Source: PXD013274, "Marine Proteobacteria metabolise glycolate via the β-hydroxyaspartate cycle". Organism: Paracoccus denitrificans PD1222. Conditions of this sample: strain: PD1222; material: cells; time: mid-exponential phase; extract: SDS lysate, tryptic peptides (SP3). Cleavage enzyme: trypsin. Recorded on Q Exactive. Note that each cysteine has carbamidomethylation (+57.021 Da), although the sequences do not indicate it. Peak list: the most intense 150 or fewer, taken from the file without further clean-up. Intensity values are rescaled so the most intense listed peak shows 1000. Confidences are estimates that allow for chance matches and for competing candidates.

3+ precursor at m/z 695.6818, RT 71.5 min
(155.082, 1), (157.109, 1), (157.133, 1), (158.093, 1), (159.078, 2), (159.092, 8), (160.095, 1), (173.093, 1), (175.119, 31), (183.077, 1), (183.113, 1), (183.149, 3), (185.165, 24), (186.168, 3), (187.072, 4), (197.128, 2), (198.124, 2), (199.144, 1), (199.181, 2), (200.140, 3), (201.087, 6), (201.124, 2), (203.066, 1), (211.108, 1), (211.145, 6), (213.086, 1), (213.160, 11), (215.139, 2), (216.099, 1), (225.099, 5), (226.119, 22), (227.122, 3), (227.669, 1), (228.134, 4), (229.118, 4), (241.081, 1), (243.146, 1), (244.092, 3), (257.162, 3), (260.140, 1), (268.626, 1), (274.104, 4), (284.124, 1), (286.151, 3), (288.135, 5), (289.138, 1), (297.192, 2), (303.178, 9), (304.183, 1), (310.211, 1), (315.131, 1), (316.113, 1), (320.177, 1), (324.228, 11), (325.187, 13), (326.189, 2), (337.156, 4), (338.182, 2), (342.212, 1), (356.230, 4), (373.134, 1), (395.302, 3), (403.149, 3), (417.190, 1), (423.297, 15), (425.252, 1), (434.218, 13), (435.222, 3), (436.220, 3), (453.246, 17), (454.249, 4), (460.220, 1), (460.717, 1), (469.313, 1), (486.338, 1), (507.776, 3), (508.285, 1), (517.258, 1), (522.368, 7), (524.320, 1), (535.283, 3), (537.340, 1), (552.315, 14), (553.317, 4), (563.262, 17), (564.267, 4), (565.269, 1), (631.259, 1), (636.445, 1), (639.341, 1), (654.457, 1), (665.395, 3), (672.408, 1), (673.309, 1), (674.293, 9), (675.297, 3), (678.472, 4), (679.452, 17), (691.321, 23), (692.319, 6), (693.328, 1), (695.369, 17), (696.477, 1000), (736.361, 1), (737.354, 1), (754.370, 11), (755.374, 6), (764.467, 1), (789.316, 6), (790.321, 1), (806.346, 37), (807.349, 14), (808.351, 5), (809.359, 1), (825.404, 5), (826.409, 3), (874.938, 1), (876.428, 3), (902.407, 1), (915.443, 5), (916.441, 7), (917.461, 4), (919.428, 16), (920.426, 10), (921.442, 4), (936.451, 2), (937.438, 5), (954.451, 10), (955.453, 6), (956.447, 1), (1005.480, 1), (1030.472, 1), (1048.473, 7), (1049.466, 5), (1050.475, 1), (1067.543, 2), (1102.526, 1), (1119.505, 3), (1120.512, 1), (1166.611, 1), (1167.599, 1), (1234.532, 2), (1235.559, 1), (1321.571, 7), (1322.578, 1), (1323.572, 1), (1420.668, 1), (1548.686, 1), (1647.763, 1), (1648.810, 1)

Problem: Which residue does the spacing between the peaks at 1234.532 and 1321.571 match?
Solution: Spacing 87.039 -> serine (S), residue mass 87.032.

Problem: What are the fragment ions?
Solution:
157.109: y1-H2O
158.093: y1-NH3
159.078: internal DA-CO
173.093: internal AE-CO
175.119: y1
183.077: internal AE-H2O
185.165: a2
186.168: a2 13C
187.072: internal DA
197.128: internal VP
198.124: internal PQ-CO
200.140: internal QV-CO
201.087: internal AE
201.124: internal LD-CO
203.066: internal SD
213.160: b2
216.099: internal DQ-CO
226.119: internal PQ
227.122: internal PQ 13C
228.134: internal QV
229.118: internal LD
244.092: internal DQ
274.104: internal SDA
286.151: y2-NH3
303.178: y2
304.183: y2 13C
310.211: b3
316.113: internal DAE
325.187: internal VPQ
326.189: internal VPQ 13C
337.156: y5-H2O^2
373.134: internal DQE
403.149: internal SDAE
417.190: y3-NH3
434.218: y3
435.222: y3 13C
453.246: internal PQVQ
454.249: internal PQVQ 13C
460.220: y7^2
460.717: y7^2 13C
537.340: b5
552.315: internal PQVQV
553.317: internal PQVQV 13C
563.262: y4
564.267: y4 13C
565.269: y4 13C2
665.395: b6
673.309: y5-H2O
674.293: y5-NH3
675.297: y5-NH3 13C
691.321: y5
692.319: y5 13C
693.328: y5 13C2
764.467: b7
789.316: y6-NH3
790.321: y6-NH3 13C
806.346: y6
807.349: y6 13C
808.351: y6 13C2
809.359: y6 13C3
902.407: y7-NH3
919.428: y7
920.426: y7 13C
1030.472: y8-H2O
1048.473: y8
1119.505: y9
1120.512: y9 13C
1166.611: b11
1234.532: y10
1321.571: y11
1322.578: y11 13C
1323.572: y11 13C2
1548.686: y13
1647.763: y14

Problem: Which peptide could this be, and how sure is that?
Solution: LVPQVQVSDAELDQEMQR
How sure: 0.99

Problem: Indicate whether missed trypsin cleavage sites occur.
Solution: None.

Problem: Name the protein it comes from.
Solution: Parvulin-like PPIase (Pden_0899, A1B0G6), residues 141 to 158.

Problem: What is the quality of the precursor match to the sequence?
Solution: Using the theoretical m/z of 695.6809, one obtains an error of +1.3 ppm.

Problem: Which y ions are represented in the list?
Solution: y1, y2, y3, y4, y5, y6, y7, y8, y9, y10, y11, y13 and y14.